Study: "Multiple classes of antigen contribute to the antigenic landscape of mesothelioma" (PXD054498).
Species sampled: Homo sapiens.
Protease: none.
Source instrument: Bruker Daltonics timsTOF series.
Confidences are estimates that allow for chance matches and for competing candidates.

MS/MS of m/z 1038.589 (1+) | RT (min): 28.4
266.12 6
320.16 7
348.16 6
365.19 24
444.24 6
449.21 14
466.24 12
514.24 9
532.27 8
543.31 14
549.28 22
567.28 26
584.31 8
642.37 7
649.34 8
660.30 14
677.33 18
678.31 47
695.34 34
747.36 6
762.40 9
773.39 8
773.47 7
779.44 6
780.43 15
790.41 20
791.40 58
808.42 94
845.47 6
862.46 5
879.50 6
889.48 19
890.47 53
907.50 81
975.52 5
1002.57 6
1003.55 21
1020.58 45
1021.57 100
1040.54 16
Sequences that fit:
1. QHVTTQLVL, 99%
Modified residues: none
Formula: C46H79N13O14
Theoretical neutral mass: 1037.5869 Da
Protein match: Inactive rhomboid protein 2 (RHBDF2, Q6PJF5)
Location: 432-440
Protein's organism: Homo sapiens
Observed mass: 1037.582 Da
Marked peaks: 266.12 -> b2; 365.19 -> b3; 444.24 -> int(TTQL); 449.21 -> b4-17; 466.24 -> b4; 549.28 -> b5-18; 567.28 -> b5; 677.33 -> b6-18; 678.31 -> b6-17; 695.34 -> b6; 773.47 -> y7; 780.43 -> a7; 790.41 -> b7-18; 791.40 -> b7-17; 808.42 -> b7; 879.50 -> a8; 889.48 -> b8-18; 890.47 -> b8-17; 907.50 -> b8; 1020.58 -> p-18; 1021.57 -> p-17